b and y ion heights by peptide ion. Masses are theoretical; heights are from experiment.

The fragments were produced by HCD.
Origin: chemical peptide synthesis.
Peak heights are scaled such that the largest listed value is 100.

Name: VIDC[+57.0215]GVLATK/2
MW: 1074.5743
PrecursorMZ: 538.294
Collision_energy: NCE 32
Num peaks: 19
147.113 20 y1
213.160 34 b2
248.160 11 y2
319.198 19 y3
328.187 12 b3
374.705 3 y7^2
432.218 2 y8^2
432.282 18 y4
488.217 1 b4
488.760 2 y9^2
531.350 3 y5
545.239 9 b5
588.372 19 y6
644.307 1 b6
748.402 26 y7
757.391 1 b7
863.429 100 y8
929.476 1 b9
976.513 13 y9

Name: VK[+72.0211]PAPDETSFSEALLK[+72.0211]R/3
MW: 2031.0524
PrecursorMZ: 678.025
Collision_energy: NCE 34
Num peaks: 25
175.119 38 y1
283.171 5 b5^2
300.192 68 b2
340.684 7 b6^2
375.235 34 y2
397.245 4 b3
405.206 8 b7^2
468.282 26 b4
488.319 56 y3
565.334 5 b5
601.403 56 y4
672.440 78 y5
680.361 13 b6
782.896 4 y13^2
801.483 41 y6
809.404 20 b7
888.515 100 y7
910.452 7 b8
997.484 9 b9
1035.583 32 y8
1122.615 24 y9
1223.663 6 y10
1352.706 6 y11
1467.733 4 y12
1564.785 5 y13

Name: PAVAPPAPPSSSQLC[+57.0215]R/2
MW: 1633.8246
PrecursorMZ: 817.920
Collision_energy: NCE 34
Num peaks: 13
169.097 37 b2
175.119 100 y1
268.166 29 b3
339.203 12 b4
516.251 25 y9^2
604.345 8 b7
648.822 66 y12^2
934.441 12 y8
1031.494 43 y9
1102.531 14 y10
1199.584 41 y11
1296.636 57 y12
1367.674 26 y13

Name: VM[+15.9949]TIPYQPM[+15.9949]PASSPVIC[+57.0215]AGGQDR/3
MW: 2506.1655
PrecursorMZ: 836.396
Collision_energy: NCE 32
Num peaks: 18
175.119 42 y1
238.117 12 y4^2
247.111 100 b2
290.146 12 y2
348.159 75 b3
461.243 82 b4
475.226 16 y4
532.247 50 y5
558.296 3 b5
603.284 66 y6
763.315 4 y7
829.885 17 y16^2
849.417 50 b7
876.399 11 y8
1023.972 2 y19^2
1093.506 13 b9
1261.596 1 b11
1348.628 2 b12

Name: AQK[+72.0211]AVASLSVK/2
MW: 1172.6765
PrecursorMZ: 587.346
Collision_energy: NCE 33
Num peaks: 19
147.113 21 y1
200.103 37 b2
246.181 8 y2
333.213 20 y3
400.219 47 b3
421.243 1 b8^2
446.297 9 y4
464.759 1 b9^2
471.256 10 b4
487.798 9 y9^2
533.329 23 y5
551.827 3 y10^2
570.325 15 b5
604.366 50 y6
641.362 2 b6
703.435 57 y7
728.394 1 b7
774.472 100 y8
974.588 83 y9